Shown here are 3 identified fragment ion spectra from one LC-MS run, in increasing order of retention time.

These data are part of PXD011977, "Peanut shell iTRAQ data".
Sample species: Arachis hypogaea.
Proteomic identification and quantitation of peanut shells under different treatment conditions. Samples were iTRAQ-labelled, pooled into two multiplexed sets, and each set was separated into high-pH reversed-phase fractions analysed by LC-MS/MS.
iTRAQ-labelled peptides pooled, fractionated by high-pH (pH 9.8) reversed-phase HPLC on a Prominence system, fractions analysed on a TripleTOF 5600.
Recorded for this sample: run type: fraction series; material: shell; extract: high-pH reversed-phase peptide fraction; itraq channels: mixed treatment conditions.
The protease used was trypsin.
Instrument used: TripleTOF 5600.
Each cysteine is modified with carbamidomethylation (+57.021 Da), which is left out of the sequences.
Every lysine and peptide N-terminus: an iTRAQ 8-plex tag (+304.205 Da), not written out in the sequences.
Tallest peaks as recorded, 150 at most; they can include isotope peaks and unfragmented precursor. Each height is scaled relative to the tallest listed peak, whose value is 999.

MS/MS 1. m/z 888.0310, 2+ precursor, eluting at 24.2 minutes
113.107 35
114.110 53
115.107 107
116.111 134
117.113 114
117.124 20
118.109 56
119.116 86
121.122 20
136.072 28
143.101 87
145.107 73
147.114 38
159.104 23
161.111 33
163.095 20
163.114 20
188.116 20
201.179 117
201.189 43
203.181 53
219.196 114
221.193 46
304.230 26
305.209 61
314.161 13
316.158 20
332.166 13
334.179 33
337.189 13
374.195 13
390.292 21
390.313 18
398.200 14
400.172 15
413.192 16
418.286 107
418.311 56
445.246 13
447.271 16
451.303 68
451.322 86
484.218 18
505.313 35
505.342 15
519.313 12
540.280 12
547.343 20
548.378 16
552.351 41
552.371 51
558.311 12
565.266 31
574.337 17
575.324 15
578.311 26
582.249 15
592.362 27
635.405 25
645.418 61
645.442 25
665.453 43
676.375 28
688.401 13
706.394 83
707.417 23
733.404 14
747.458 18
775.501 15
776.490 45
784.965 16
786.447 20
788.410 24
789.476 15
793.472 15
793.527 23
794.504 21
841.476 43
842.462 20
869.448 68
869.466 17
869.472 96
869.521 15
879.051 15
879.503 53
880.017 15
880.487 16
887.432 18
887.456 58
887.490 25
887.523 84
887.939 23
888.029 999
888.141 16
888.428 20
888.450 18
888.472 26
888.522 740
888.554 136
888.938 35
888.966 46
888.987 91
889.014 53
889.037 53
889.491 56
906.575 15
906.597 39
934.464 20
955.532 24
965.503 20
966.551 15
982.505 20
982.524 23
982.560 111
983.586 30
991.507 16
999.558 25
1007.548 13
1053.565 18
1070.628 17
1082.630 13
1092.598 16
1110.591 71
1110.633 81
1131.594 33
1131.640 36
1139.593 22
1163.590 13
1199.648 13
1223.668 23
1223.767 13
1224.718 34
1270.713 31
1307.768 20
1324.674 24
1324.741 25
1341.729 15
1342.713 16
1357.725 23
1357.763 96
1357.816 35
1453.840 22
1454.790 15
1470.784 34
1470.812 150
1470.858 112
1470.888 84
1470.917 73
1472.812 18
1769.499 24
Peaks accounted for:
113.11,reporter ion
114.11,reporter ion
115.11,reporter ion
116.11,reporter ion
117.11,reporter ion
118.11,reporter ion
119.12,reporter ion
121.12,reporter ion
451.32,y1
552.37,y2
592.36,b3
665.45,y3
688.40,b4-H2O
706.39,b4
775.50,y4-H2O
776.49,y4-NH3
841.48,a5
869.47,b5
879.50,prec-NH3²⁺
888.03,prec²⁺
906.60,y5
982.56,b6
1092.60,b7-H2O
1110.59,b7
1270.71,y8
1324.74,b9
1357.76,y9
Peptide call: LSSNYIQLTK, probability 0.99
Precursor error: +1.4 ppm
Intensity explained: 34%
From protein: Agglutinin (Ahy_B09g099017, A0A444XSM6)
Neutral mass: 1774.047 Da

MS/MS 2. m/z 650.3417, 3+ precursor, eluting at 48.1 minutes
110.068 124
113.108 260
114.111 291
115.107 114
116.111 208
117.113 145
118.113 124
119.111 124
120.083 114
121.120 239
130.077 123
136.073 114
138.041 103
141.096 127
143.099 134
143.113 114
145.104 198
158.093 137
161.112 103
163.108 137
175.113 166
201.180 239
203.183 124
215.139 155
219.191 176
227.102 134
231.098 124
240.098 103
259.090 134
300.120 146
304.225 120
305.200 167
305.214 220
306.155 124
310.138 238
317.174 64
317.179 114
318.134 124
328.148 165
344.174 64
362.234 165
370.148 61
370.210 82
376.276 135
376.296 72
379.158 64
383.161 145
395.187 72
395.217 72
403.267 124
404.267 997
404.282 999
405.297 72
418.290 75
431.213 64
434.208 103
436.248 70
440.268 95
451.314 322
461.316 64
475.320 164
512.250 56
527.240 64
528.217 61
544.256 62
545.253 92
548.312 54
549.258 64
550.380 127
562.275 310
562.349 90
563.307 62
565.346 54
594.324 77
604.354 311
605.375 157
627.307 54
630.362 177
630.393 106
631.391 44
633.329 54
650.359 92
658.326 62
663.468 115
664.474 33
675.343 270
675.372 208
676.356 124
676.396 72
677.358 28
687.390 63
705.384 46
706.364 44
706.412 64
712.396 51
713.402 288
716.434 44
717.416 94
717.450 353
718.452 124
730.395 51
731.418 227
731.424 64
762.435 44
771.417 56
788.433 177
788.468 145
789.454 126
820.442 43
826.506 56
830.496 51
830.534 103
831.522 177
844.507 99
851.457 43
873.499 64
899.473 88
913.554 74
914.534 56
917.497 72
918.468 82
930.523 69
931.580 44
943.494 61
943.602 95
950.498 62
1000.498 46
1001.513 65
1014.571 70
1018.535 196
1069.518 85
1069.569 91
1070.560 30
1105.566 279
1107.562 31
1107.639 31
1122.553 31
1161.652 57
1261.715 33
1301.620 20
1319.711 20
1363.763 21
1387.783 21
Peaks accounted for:
113.11,reporter ion
114.11,reporter ion
115.11,reporter ion
116.11,reporter ion
117.11,reporter ion
118.11,reporter ion
119.11,reporter ion
121.12,reporter ion
158.09,y1-NH3
305.21,whole tag
306.16,y2
310.14,int PET-H2O
328.15,int PET
370.21,int LQQ
404.28,b1
431.21,int ETLS
545.25,y4-NH3
562.28,y4
650.36,prec³⁺
658.33,y5-NH3
675.37,y5
713.40,b4-H2O
731.42,b4
771.42,y6-NH3
788.43,y6
826.51,b5-H2O
844.51,b5
899.47,y7-H2O
917.50,y7
1001.51,y8-NH3
1014.57,b7-H2O
1018.54,y8
1105.57,y9
1319.71,y11
1387.78,b10
Peptide call: VPETLSTEILQQMR, probability 0.99
Precursor error: -29.4 ppm
Intensity explained: 33%
Neutral mass: 1948.003 Da

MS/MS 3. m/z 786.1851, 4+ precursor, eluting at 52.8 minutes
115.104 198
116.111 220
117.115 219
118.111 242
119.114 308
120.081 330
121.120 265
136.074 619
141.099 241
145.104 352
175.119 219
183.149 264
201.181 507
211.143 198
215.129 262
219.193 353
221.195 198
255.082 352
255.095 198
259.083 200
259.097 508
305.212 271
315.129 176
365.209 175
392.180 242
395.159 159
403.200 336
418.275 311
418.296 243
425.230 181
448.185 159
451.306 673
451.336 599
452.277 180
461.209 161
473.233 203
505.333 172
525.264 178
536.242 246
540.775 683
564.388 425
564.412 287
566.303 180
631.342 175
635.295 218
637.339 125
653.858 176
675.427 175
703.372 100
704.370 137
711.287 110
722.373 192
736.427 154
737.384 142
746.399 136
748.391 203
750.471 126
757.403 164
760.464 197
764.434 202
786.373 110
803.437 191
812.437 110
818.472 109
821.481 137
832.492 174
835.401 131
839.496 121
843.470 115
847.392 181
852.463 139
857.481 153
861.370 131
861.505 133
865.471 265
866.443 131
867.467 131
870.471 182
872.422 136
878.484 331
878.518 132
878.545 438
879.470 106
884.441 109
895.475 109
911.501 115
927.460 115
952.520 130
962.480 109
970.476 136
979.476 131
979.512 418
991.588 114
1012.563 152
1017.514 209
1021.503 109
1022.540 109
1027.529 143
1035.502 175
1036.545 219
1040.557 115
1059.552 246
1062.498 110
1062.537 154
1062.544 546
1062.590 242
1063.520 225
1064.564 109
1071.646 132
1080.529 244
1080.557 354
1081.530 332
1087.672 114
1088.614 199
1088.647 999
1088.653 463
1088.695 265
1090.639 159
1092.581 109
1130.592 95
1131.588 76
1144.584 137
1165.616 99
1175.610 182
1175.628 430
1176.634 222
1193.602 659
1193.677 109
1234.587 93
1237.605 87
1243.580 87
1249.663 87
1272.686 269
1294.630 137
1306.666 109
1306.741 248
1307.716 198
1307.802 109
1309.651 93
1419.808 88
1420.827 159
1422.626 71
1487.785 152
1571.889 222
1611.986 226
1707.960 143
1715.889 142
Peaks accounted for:
115.10,reporter ion
116.11,reporter ion
117.12,reporter ion
118.11,reporter ion
119.11,reporter ion
121.12,reporter ion
136.07,immonium Y
418.30,b1
505.33,b2
564.41,y2
675.43,y3-H2O
861.51,y5-NH3
865.47,b6
878.52,y5
962.48,b7-NH3
979.51,b7
1062.54,b8-H2O
1063.52,b8-NH3
1071.65,y7-NH3
1080.56,b8
1088.65,y7
1175.63,b9-H2O
1176.63,b9-H2O 13C
1306.74,b10
1419.81,b11
Peptide call: LSGSTDNTLLIGSYLDVPIGQEIK, probability 0.90
Precursor error: -10.1 ppm
Intensity explained: 20%
Neutral mass: 3140.711 Da